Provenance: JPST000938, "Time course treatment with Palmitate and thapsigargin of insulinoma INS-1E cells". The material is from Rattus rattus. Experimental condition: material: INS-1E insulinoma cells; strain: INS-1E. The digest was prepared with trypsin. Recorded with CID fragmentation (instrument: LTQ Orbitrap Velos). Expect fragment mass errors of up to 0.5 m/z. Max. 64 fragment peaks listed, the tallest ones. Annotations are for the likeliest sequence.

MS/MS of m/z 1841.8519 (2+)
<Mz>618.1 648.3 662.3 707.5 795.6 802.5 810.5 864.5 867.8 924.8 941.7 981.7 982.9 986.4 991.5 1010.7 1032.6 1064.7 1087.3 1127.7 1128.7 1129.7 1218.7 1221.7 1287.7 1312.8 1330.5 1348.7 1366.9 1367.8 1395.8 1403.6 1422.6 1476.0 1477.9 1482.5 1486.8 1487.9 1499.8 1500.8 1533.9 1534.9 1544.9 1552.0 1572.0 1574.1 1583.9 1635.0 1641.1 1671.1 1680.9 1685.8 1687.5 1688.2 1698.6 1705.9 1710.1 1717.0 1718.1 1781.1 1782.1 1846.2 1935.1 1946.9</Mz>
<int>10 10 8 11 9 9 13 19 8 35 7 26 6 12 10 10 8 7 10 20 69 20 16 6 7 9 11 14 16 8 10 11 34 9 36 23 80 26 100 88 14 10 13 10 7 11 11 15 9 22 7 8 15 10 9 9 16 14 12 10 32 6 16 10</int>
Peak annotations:
802.5 y7
1218.7 y13
1499.8 y16
924.8 b6
981.7 b7
1128.7 b8
1486.8 b12
1583.9 b13
1287.7 y14-18
1680.9 b15-17
982.9 b7 iso1
1129.7 b8 iso1
1487.9 b12 iso1
1500.8 y16 iso1
Candidate peptides:
1) (+304.21)-LYQSAGGM(+15.99)PGGM(+15.99)PGGFPGGGAPPSGGASSGPTIEEVD, probability 0.90
Modifications: an iTRAQ 8-plex tag on the N-terminus, oxidation on M8 and oxidation on M12
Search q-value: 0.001
Observed mass: 3681.689 Da
Residues the ladder does not order: L1-G6, P9-M12, G14-A21, P22-S24, G25-G30, P31-D37